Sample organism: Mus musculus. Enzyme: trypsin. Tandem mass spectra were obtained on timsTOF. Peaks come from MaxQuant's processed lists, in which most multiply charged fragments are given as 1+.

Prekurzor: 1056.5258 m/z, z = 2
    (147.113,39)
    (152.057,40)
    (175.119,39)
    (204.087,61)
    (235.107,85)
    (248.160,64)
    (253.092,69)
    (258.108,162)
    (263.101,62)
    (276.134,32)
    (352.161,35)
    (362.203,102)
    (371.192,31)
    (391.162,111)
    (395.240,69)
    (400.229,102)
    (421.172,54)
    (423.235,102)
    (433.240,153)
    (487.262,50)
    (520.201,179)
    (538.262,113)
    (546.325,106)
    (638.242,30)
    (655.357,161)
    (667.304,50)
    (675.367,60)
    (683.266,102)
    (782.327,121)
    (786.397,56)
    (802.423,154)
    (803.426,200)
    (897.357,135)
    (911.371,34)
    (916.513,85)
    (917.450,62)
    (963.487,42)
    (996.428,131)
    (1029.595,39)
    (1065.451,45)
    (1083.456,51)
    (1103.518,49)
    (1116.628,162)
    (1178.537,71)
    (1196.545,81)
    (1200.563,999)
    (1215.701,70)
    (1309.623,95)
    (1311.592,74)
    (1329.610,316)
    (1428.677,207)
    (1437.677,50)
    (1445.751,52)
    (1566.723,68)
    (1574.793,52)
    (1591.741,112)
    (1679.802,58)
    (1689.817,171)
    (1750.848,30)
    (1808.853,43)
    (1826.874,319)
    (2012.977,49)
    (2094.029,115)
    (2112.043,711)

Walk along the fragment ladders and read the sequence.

The precursor m/z of 1056.5258 at charge 2+ translates to a neutral mass of 2111.037 Da.

y series, read from the C-terminus, beginning at water plus a proton (19.018):
y1 147.113: +128.095 = K
y2 248.160: +101.047 = T
y3 362.203: +114.043 = N
y4 433.240: +71.037 = A
y5 546.325: +113.085 = L/I
y6 675.367: +129.042 = E
y7 803.426: +128.059 = Q
y8 916.513: +113.087 = L/I
y9 1029.595: +113.082 = L/I
y10 1116.628: +87.033 = S
y11 1215.701: +99.073 = V
y13 1445.751: +230.050 = tentatively D + D
y14 1574.793: +129.042 = E
y15 1689.817: +115.024 = D
y16 1826.874: +137.057 = H
y18 2012.977: +186.103 = a gap consistent with S + V
Whole peptide (MH+) minus the last y ion: 99.07 = V

b series, reading in from the N-terminus, initial value a proton (1.007):
b? 423.235: +422.228 = a stretch of undetermined residues
b? 538.262: +115.027 = D
b? 667.304: +129.042 = E
b? 782.327: +115.023 = D
b? 897.357: +115.030 = D
b? 996.428: +99.071 = V
b? 1083.456: +87.028 = S
b? 1196.545: +113.089 = L/I
b? 1309.623: +113.078 = L/I
b? 1437.677: +128.054 = Q
b? 1566.723: +129.046 = E
b? 1679.802: +113.079 = L/I
b? 1750.848: +71.046 = A
(MH+ - H2O) less the final b ion: 343.19 = a stretch of undetermined residues

What the steps support is V[186.103]HDEDDVSLLQELANTK; they leave the rest open. I and L are not distinguished.

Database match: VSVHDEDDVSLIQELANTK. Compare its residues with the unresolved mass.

- SV: calculated 186.100, observed 186.103
The whole peptide comes to 2111.038 Da, against 2111.037 measured.

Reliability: 99%
Peak annotations:
147.113 → y1
248.160 → y2
253.092 → internal HD
258.108 → internal QE
352.161 → internal VHD
362.203 → y3
371.192 → internal IQE
395.240 → a4
423.235 → b4
433.240 → y4
538.262 → b5
546.325 → y5
667.304 → b6
675.367 → y6
782.327 → b7
786.397 → y7-NH3
803.426 → y7
897.357 → b8
916.513 → y8
996.428 → b9
1029.595 → y9
1065.451 → b10-H2O
1083.456 → b10
1116.628 → y10
1178.537 → b11-H2O
1196.545 → b11
1215.701 → y11
1309.623 → b12
1437.677 → b13
1445.751 → y13
1566.723 → b14
1574.793 → y14
1679.802 → b15
1689.817 → y15
1750.848 → b16
1808.853 → y16-H2O
1826.874 → y16
2012.977 → y18
2112.043 → precursor